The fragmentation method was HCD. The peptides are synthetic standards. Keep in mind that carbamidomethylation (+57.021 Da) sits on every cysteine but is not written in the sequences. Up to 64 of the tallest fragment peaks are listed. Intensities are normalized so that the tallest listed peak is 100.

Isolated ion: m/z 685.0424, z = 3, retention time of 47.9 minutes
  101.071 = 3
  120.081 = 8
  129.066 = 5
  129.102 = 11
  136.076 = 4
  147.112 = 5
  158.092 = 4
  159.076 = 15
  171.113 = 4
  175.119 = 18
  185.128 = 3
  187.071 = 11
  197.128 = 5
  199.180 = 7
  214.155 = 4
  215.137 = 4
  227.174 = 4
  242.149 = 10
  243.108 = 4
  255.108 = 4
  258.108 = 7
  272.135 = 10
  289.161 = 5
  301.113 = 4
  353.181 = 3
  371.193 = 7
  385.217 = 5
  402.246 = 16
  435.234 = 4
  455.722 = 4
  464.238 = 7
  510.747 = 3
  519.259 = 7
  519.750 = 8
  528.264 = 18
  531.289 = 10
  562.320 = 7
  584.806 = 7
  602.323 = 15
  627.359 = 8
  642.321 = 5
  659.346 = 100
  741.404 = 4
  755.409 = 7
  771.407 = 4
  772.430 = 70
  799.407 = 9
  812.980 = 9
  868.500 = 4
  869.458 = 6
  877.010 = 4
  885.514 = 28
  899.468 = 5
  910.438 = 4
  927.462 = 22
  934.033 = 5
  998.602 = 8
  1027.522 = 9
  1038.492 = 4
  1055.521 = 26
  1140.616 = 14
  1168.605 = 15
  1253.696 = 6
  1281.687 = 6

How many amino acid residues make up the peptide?
The peptide is 18 residues long.

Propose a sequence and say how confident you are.
DANQTRLQQLLLGAELNR
P(correct): 0.99
Other candidates: none

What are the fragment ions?
101.07 (immonium Q), 129.07 (int. GA), 158.09 (y1-NH3), 159.08 (a2), 171.11 (int. LG), 175.12 (y1), 187.07 (b2), 199.18 (int. LL-CO), 214.16 (int. LQ-CO), 227.17 (int. LL), 242.15 (int. LQ), 243.11 (int. NQ), 258.11 (int. GAE), 272.14 (y2-NH3), 289.16 (y2), 301.11 (b3), 371.19 (int. LGAE), 385.22 (y3-NH3), 402.25 (y3), 455.72 (b8-NH3++), 464.24 (b8++), 519.26 (b9-H2O++), 519.75 (b9-NH3++), 528.26 (b9++), 531.29 (y4), 584.81 (b10++), 602.32 (y5), 642.32 (y6-NH3), 659.35 (y6), 755.41 (y7-NH3), 771.41 (a7), 772.43 (y7), 799.41 (b7), 812.98 (y14++), 868.50 (y8-NH3), 877.01 (y15++), 885.51 (y8), 899.47 (a8), 910.44 (b8-NH3), 927.46 (b8), 934.03 (y16++), 998.60 (y9), 1027.52 (a9), 1038.49 (b9-NH3), 1055.52 (b9), 1140.62 (a10), 1168.61 (b10), 1253.70 (a11), 1281.69 (b11)

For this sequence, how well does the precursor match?
Since the calculated m/z is 685.0431, the error works out to -1.1 ppm.

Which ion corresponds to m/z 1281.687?
The peak at m/z 1281.687 is b11: the first 11 residues (DANQTRLQQLL), charge 1+.

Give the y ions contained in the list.
y1, y2, y3, y4, y5, y6, y7, y8, y9, y14, y15 and y16.